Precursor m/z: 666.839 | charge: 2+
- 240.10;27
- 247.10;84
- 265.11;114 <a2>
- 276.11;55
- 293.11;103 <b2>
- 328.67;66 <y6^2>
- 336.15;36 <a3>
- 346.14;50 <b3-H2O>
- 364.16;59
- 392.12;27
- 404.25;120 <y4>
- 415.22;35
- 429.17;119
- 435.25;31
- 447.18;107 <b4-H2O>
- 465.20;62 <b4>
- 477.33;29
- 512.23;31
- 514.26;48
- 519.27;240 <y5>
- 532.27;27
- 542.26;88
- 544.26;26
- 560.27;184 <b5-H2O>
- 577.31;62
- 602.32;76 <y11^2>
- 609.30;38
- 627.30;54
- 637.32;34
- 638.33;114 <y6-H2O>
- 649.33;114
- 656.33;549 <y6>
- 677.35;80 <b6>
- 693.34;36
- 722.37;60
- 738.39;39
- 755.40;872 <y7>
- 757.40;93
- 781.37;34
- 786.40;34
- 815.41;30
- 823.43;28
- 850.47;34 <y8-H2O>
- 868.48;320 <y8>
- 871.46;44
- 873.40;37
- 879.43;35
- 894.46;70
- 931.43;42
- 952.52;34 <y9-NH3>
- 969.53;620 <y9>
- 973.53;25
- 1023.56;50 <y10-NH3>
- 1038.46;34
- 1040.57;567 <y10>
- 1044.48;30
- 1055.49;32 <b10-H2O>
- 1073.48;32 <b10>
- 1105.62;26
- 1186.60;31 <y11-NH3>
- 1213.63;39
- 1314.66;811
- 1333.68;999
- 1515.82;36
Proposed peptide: EYATIVHDSGLK
Confidence: 0.99
Not ruled out: none
Formula: C59H93N15O20 | Calculated mass: 1331.6721 Da | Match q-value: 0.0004 | Precursor neutral mass: 1331.663 Da | Order not shown by the fragments: S9-G10, L11-K12

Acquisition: The protein sample was treated with trypsin for digestion. Mass spectrometer used: timsTOF Pro.